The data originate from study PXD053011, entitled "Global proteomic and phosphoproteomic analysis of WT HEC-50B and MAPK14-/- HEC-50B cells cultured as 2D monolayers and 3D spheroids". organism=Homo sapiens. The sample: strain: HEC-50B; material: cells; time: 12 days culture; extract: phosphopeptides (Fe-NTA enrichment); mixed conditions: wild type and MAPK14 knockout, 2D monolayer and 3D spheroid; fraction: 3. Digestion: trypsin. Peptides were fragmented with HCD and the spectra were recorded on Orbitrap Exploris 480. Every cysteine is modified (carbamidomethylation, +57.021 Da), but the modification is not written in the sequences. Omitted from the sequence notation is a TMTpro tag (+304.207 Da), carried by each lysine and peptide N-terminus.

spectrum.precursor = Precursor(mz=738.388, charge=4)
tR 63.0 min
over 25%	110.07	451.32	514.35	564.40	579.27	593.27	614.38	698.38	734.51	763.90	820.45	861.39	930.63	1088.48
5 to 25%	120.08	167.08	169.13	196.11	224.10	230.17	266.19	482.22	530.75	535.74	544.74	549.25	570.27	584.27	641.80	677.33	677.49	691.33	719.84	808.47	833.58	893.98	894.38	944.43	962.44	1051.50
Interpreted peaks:
mz,ion
451.32,y1 +K
614.38,y2 +Y
808.47,y4 +GH
1051.50,y5 +Y[+79.9663]
698.38,b7++
763.90,b8++ +M
820.45,b9++ +L
893.98,b10++ +F
110.07,imm. H
120.08,imm. F
Possible peptides: {"TKPSDEEMLFIY[+79.9663]GHYK": "99%"}
Mods: phosphorylation on Y12
Monoisotopic mass: 2949.5169 Da
Protein match: Acyl-CoA-binding protein (DBI, P07108)
Residues: 18-33
Species: Homo sapiens
Order not shown by the fragments: T1-E7, G13-H14